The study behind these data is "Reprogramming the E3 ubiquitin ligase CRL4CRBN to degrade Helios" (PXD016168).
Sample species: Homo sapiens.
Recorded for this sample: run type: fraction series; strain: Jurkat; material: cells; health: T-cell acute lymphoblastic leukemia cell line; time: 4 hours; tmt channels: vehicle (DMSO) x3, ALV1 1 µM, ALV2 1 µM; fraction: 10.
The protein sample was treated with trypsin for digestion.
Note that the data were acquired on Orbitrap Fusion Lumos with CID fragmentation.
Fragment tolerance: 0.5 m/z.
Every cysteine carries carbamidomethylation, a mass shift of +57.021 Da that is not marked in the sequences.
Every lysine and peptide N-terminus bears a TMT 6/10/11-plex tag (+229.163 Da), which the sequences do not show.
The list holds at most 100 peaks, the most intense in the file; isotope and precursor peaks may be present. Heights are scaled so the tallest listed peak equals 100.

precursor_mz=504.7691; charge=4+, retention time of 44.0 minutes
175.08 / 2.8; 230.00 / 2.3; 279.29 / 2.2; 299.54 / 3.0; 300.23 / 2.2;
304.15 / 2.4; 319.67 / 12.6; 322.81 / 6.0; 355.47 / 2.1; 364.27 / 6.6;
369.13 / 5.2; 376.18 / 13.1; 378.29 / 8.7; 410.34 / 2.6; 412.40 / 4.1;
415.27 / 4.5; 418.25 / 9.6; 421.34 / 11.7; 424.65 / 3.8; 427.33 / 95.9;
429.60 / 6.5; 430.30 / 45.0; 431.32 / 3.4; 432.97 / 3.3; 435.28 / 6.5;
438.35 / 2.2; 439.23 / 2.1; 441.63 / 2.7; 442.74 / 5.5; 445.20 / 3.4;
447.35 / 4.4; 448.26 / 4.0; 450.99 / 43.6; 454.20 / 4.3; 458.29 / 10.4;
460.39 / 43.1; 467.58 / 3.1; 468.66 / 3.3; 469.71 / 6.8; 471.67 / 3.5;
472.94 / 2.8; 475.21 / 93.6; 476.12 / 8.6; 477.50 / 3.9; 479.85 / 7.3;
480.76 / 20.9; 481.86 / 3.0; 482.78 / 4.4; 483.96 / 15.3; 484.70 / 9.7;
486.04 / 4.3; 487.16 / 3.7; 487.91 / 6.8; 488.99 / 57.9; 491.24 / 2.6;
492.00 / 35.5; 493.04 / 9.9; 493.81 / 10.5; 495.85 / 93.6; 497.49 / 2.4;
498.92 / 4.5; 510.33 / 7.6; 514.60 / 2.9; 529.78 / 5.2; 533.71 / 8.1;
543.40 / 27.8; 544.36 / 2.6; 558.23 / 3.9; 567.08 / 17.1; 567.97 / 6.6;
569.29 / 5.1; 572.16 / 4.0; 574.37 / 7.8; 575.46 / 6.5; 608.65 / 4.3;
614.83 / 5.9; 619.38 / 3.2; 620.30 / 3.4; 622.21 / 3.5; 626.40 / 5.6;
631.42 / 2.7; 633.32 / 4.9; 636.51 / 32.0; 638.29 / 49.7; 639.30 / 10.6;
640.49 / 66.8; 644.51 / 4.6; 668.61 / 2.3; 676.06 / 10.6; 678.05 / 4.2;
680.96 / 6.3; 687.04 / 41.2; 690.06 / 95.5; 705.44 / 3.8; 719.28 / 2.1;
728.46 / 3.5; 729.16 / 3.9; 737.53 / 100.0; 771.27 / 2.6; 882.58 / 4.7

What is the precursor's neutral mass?
The m/z less the proton mass (1.00728), all multiplied by 4, is 2015.047 Da.

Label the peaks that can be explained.
175.08: y1, 304.15: y2, 418.25: y3, 475.21: y4, 638.29: y5, 319.67: y5++, 636.51: y10++, 687.04: y11++, 737.53: y12++, 492.00: y12+++, 430.30: b2, 543.40: b3, 644.51: b4, 882.58: b6, 567.08: b8++, 378.29: b8+++, 640.49: b9++, 427.33: b9+++, 690.06: b10++, 460.39: b10+++, 533.71: b12+++, 620.30: y5-H2O, 626.40: b4-H2O, 458.29: y11+++ or y4-NH3, 431.32: b2 13C, 476.12: y4 13C, 544.36: b3 13C, 639.30: y5 13C

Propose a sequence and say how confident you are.
* SLITTHHLM(ox)VYGNER (confident)

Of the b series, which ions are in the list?
b2, b3, b4, b6, b8, b9, b10 and b12.

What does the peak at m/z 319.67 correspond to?
m/z 319.67 = y5++; the last 5 residues (YGNER), charge 2+.

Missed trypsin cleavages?
No missed sites.

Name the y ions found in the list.
y1, y2, y3, y4, y5, y10, y11 and y12.